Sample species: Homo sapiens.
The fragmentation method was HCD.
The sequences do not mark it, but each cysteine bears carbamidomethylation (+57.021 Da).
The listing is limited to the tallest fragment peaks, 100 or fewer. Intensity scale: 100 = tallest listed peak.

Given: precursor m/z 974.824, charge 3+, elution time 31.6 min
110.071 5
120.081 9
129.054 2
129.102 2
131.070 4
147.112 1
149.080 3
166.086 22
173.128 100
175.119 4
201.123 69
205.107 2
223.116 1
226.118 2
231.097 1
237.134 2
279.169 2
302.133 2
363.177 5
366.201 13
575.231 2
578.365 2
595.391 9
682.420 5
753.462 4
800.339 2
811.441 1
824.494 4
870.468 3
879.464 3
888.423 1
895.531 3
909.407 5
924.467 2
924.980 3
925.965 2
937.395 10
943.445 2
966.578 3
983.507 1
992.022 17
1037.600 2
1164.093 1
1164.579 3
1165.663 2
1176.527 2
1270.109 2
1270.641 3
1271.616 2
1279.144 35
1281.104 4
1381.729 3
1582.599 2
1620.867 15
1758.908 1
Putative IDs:
* (carb)-PPKTEAASDPQHPAASEGAAAAAASPPLLR, probability 99%
Modifications: carbamylation on the N-terminus | Formula: C125H200N38O43 | Calculated monoisotopic mass: 2921.4631 Da | Intensity explained: 33% | Protein: Synaptic vesicle membrane protein VAT-1 homolog (VAT1, Q99536) | Protein's organism: Homo sapiens
Ion assignments: y27++ at 1279.144, y21++ at 992.022, y18 at 1620.867, y5 at 595.391, y6 at 682.420, internal-PQH at 363.177, immonium H at 110.071, y8 at 824.494, y7 at 753.462, y1 at 175.119, y9 at 895.531, y27-NH3++ at 1270.641, y15 at 1381.729, y19++ at 879.464, y10 at 966.578, y19-H2O++ at 870.468, y13 at 1165.663, y5-NH3 at 578.365, y11 at 1037.600, y27-H2O++ at 1270.109, internal-TEA at 302.133, b19++ at 943.445, y21-NH3++ at 983.507, y25++ at 1164.093